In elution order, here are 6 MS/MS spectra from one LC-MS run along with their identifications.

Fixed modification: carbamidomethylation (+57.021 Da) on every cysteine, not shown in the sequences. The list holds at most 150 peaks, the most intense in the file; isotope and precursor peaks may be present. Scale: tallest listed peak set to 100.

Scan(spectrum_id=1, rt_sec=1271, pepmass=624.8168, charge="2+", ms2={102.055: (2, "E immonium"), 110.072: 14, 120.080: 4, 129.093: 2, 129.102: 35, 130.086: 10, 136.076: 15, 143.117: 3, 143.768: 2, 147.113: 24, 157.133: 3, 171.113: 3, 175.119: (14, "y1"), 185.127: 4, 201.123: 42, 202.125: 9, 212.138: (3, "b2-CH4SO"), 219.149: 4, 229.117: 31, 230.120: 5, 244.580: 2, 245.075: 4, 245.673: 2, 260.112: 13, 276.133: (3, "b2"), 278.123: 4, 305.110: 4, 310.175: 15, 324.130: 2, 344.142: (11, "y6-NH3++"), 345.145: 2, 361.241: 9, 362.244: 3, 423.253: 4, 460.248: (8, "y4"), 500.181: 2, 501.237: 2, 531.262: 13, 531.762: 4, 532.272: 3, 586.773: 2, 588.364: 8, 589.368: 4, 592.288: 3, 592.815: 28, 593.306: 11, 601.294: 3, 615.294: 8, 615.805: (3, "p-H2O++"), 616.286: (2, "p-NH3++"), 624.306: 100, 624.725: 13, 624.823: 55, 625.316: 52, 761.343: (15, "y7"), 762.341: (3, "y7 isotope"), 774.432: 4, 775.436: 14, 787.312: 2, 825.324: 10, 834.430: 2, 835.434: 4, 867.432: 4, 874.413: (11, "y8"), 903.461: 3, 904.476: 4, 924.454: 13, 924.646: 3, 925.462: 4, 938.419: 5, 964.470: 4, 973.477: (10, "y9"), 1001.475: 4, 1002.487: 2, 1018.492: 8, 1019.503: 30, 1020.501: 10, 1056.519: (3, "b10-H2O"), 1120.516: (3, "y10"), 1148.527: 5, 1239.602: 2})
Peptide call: KM[Oxidation]VLGEDIGDR - 90%
Theoretical neutral mass: 1247.6180 Da; Backbone bonds with an ion: 6 of 10; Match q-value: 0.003; Order taken from the database: G5-D7, I8-D10

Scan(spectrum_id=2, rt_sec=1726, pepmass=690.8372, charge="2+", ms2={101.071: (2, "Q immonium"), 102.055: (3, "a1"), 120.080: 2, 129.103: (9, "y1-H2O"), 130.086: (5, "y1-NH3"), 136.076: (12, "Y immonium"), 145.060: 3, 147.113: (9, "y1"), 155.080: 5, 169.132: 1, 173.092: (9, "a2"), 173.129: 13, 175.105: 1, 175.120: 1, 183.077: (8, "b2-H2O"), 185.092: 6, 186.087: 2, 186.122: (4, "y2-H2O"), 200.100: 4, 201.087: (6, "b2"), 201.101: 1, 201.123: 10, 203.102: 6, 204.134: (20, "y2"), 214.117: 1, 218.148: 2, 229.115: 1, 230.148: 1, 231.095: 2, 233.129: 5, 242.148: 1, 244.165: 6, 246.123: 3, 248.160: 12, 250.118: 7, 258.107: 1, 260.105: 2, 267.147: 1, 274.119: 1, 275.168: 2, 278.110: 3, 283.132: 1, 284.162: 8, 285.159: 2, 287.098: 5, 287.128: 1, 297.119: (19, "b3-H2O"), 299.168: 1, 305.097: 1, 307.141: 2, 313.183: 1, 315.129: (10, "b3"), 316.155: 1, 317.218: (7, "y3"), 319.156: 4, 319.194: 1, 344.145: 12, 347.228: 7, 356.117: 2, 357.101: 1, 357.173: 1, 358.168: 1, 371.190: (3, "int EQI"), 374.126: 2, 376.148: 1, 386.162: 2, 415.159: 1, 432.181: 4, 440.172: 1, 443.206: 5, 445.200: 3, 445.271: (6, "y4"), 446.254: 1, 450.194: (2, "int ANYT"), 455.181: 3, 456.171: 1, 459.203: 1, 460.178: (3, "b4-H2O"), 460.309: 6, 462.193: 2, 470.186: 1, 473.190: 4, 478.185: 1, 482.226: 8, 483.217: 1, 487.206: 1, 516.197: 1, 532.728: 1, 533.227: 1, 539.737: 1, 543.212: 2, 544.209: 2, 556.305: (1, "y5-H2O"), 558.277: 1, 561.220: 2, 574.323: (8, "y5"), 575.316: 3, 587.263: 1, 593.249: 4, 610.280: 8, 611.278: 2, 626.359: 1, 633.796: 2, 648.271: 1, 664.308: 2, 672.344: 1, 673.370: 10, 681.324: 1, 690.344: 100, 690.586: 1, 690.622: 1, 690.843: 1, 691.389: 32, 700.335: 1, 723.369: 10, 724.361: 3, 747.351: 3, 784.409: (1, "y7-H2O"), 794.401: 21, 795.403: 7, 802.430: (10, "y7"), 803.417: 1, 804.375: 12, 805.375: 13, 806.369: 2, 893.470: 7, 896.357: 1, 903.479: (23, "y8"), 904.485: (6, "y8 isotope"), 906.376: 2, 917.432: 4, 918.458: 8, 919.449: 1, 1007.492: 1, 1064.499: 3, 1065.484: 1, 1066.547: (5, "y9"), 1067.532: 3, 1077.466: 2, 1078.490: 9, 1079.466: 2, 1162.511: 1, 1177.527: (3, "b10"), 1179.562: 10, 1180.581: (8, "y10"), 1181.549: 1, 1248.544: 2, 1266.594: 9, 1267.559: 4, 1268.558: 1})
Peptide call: EANYTEVEQIGK - 99%
Theoretical neutral mass: 1379.6569 Da; Backbone bonds with an ion: 9 of 11; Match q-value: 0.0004; Order taken from the database: E1-A2, E6-V7

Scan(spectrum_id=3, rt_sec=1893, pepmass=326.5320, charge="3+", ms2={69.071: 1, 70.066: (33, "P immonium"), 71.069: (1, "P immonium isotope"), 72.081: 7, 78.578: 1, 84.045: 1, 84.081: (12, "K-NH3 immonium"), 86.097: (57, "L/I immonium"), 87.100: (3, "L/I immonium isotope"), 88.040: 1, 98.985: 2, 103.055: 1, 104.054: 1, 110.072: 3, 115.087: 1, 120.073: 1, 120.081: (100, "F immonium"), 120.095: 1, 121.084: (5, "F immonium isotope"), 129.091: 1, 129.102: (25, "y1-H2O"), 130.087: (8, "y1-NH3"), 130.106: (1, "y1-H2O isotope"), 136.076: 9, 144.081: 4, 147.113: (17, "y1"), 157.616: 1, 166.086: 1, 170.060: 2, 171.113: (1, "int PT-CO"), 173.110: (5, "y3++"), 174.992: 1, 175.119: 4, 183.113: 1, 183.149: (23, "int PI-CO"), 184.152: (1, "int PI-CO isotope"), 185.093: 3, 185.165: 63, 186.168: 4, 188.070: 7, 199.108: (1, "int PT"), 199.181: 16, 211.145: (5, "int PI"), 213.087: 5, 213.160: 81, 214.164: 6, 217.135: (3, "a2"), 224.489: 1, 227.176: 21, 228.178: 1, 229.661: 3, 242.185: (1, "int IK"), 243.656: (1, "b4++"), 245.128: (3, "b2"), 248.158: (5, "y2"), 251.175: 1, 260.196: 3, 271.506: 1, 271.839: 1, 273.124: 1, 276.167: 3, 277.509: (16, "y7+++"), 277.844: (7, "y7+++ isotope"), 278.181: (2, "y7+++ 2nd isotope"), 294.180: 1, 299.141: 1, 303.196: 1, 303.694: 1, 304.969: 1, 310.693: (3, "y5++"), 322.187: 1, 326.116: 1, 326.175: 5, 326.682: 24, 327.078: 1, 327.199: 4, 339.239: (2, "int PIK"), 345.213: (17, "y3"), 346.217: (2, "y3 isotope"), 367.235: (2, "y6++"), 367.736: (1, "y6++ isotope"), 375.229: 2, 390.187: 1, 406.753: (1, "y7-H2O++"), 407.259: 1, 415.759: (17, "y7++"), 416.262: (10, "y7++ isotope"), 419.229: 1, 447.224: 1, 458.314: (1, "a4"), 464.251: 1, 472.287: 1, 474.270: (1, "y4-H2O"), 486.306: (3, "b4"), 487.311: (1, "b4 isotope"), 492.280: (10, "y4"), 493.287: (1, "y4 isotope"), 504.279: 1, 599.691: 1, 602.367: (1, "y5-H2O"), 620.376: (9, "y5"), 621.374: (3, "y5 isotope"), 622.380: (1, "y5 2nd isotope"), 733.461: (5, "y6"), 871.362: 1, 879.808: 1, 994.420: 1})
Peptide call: FPIKFPTK - 99%
Theoretical neutral mass: 976.5746 Da; Backbone bonds with an ion: 7 of 7; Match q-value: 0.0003; Order taken from the database: none

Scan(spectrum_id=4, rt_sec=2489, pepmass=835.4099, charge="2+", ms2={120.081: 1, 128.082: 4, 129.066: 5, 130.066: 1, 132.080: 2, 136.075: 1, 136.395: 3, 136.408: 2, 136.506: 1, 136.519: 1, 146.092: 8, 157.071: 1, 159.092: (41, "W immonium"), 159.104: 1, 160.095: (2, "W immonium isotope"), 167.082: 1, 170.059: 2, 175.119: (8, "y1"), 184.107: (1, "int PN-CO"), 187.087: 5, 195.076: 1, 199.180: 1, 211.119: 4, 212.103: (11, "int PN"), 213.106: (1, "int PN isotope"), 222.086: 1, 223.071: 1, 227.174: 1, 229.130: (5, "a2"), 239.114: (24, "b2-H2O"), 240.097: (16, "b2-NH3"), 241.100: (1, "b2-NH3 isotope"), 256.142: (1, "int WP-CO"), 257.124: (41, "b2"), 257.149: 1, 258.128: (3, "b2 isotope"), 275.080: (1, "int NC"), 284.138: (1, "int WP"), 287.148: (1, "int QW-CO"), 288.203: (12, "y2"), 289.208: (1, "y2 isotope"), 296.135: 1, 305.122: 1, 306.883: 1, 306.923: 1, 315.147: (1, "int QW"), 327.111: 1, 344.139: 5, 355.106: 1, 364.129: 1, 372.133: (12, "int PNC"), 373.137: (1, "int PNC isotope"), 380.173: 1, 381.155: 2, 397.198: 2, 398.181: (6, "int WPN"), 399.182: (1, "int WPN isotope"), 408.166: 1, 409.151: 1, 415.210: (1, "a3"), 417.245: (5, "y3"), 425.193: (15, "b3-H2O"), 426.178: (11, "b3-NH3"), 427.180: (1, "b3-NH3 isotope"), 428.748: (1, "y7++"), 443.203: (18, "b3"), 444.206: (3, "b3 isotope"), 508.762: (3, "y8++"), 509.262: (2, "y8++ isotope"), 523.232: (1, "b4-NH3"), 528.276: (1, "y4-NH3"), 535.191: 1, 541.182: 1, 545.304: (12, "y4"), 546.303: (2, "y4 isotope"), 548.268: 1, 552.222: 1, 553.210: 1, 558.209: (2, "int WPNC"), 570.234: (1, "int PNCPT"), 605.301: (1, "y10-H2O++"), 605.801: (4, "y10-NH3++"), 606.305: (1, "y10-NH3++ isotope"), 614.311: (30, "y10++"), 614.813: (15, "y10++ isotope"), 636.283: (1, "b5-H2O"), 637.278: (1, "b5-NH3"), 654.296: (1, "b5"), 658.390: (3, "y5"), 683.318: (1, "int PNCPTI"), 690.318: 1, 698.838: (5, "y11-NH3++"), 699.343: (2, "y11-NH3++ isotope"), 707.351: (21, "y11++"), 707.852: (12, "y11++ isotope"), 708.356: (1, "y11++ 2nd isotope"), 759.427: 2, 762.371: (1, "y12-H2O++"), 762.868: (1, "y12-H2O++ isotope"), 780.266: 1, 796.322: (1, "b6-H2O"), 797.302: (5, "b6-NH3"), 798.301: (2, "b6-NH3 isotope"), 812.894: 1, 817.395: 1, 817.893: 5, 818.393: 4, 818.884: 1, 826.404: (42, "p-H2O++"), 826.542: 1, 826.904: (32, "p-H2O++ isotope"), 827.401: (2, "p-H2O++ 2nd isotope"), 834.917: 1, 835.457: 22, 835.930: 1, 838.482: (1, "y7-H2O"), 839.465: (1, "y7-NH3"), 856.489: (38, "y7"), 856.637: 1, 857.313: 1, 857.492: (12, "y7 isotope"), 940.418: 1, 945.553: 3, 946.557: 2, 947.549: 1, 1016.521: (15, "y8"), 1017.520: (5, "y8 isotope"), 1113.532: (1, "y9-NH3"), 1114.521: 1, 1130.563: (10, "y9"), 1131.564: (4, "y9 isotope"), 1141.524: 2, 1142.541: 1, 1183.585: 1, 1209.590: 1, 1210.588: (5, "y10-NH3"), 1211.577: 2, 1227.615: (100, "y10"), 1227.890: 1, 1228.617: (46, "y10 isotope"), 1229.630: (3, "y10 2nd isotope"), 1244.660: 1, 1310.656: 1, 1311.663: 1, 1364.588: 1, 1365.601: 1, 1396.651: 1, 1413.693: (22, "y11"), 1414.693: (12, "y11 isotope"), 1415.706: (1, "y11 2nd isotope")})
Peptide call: QQWPNCPTIQEIR - 99%
Theoretical neutral mass: 1668.8042 Da; Backbone bonds with an ion: 10 of 12; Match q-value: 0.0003; Order taken from the database: P7-T8

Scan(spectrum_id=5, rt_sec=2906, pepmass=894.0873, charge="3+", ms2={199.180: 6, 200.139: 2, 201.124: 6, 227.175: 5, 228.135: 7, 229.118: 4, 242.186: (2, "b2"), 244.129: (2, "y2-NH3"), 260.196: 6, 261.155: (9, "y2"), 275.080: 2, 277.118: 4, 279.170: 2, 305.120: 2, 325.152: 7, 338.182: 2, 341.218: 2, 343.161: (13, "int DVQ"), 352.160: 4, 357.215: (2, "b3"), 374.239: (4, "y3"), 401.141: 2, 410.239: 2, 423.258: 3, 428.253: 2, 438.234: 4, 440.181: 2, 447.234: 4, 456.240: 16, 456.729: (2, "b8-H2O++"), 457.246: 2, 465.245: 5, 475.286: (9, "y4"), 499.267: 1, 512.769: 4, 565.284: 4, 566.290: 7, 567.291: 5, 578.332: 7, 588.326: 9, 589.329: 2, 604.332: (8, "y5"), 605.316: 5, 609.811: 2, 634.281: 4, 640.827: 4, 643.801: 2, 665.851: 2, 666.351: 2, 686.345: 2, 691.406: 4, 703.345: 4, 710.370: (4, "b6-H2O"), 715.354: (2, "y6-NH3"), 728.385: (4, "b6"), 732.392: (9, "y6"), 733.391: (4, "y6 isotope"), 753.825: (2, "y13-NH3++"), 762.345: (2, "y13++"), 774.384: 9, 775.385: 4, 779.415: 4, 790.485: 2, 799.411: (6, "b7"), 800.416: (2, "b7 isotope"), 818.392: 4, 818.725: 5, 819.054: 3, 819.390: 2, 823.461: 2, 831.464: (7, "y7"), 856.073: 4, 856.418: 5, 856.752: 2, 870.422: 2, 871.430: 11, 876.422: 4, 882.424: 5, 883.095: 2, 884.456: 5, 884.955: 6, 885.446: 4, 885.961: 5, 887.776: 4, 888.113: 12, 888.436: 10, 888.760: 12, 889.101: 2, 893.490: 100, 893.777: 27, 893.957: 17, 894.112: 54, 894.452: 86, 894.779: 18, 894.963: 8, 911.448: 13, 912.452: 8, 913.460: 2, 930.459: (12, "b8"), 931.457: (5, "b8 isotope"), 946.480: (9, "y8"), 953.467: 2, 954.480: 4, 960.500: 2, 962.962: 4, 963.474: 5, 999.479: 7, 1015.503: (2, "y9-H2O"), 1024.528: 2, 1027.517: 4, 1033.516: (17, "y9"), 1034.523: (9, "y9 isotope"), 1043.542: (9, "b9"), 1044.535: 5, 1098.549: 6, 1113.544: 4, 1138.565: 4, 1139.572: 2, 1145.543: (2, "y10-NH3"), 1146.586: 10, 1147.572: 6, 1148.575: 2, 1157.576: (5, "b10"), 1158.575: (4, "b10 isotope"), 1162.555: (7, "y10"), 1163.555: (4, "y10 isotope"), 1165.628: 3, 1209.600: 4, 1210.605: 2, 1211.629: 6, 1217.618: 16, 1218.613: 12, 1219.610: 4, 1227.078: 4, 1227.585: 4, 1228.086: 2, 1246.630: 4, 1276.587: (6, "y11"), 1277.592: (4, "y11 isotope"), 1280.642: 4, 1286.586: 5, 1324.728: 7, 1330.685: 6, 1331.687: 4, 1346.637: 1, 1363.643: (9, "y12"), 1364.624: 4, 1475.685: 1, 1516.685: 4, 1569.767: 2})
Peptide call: LKDLEEAMLNCSNESDVQETLNK - 99%
Theoretical neutral mass: 2679.2368 Da; Backbone bonds with an ion: 18 of 22; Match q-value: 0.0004; Order taken from the database: L1-K2, L4-E6, N22-K23

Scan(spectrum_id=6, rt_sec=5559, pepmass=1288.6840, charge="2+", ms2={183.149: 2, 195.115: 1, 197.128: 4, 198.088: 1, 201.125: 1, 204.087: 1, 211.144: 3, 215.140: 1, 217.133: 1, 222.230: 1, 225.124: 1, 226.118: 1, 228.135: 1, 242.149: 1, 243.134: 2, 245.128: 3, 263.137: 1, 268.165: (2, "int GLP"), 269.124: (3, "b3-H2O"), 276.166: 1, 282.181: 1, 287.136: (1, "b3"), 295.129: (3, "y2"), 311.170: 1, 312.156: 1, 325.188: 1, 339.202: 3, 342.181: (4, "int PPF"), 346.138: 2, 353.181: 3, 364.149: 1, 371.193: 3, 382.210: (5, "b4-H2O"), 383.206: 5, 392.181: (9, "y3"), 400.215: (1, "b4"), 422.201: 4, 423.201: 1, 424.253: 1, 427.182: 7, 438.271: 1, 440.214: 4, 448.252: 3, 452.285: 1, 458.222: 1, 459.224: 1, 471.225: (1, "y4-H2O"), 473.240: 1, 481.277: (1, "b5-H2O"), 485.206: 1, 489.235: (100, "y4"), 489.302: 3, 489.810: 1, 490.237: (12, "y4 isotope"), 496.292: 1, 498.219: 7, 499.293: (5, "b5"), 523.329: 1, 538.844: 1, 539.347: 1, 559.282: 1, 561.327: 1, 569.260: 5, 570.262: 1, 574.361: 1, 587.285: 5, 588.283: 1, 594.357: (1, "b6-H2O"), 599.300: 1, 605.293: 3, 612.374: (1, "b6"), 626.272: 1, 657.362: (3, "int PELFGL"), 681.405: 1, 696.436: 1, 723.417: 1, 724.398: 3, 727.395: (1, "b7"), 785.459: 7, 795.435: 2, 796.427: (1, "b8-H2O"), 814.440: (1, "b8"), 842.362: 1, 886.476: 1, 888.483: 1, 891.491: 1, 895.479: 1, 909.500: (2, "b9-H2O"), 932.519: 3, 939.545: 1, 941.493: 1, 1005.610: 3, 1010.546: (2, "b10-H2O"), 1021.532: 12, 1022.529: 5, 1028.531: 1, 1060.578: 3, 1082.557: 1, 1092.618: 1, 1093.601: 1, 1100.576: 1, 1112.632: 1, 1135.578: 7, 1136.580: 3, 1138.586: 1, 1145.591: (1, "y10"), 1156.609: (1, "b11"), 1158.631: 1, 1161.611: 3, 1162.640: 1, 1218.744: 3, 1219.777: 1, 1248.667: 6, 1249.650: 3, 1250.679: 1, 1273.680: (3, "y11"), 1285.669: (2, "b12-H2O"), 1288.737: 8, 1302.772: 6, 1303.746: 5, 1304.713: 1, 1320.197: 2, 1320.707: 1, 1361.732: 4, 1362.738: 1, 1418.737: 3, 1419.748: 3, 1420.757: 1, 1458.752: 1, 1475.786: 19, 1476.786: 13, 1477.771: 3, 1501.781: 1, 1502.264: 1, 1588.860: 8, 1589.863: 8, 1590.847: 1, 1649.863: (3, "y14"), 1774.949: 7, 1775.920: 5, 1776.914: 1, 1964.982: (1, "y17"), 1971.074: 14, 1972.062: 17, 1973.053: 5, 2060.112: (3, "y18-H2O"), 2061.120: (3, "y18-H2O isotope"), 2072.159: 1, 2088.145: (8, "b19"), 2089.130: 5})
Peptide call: NATLVLDSLTQFKPELFGLPPFE - 99%
Theoretical neutral mass: 2575.3574 Da; Backbone bonds with an ion: 13 of 22; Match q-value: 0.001; Order taken from the database: N1-T3, T10-Q11, P14-L19, F22-E23

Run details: This one is from Psylliodes chrysocephalus. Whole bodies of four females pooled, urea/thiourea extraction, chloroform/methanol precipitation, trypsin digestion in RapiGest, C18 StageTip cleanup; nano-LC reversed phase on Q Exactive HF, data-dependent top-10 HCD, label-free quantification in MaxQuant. The sample: material: whole body, adult females (pool of 4). The proteins had been digested by trypsin. The experiment used HCD for fragmentation.